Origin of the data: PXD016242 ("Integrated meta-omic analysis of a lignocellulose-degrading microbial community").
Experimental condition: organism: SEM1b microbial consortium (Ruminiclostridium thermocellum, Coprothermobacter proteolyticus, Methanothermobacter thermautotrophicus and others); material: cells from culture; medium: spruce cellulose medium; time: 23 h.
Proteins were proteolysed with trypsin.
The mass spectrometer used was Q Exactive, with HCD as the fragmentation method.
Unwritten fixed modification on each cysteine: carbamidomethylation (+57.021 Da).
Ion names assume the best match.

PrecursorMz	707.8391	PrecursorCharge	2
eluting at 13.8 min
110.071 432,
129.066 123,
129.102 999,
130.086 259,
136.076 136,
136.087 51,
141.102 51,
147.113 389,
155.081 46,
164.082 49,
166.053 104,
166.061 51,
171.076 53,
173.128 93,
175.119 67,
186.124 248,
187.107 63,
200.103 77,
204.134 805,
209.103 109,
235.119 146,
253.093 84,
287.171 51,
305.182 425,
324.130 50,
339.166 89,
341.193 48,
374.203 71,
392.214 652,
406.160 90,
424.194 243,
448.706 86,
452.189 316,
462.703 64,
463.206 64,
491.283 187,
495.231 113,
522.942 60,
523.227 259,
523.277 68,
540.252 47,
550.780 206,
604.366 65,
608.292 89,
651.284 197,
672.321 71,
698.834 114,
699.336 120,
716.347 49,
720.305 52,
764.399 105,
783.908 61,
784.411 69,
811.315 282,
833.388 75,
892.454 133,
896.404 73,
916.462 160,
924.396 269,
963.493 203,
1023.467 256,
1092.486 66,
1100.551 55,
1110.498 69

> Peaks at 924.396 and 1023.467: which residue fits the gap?
Here the gap is 99.071, a match for valine (V) with its residue mass of 99.068.

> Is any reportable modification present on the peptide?
No.

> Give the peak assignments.
110.071 [Imm-H], 129.066 [b2], 129.102 [y1-18], 130.086 [y1-17], 147.113 [y1], 186.124 [y2-18], 187.107 [y2-17], 200.103 [b3], 204.134 [y2], 209.103 [internal-HA], 253.093 [internal-DH], 287.171 [y3-18], 305.182 [y3], 324.130 [internal-ADH], 374.203 [y4-18], 392.214 [y4], 406.160 [b8(2+)], 424.194 [a5], 452.189 [b5], 462.703 [b9(2+)], 463.206 [b9(2+)+i], 491.283 [y5], 495.231 [a6], 523.227 [b6], 550.780 [y10(2+)], 604.366 [y6], 608.292 [y11(2+)], 651.284 [b7], 672.321 [y13(2+)], 698.834 [precursor-18(2+)], 699.336 [precursor-18(2+)+i], 764.399 [y7], 811.315 [b8], 892.454 [y8], 896.404 [a9], 924.396 [b9], 963.493 [y9], 1023.467 [b10], 1092.486 [b11-18], 1100.551 [y10], 1110.498 [b11]

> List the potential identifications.
AGADHAQCIVSTGK (prob. 99%)

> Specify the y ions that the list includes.
y1, y2, y3, y4, y5, y6, y7, y8, y9, y10, y11 and y13.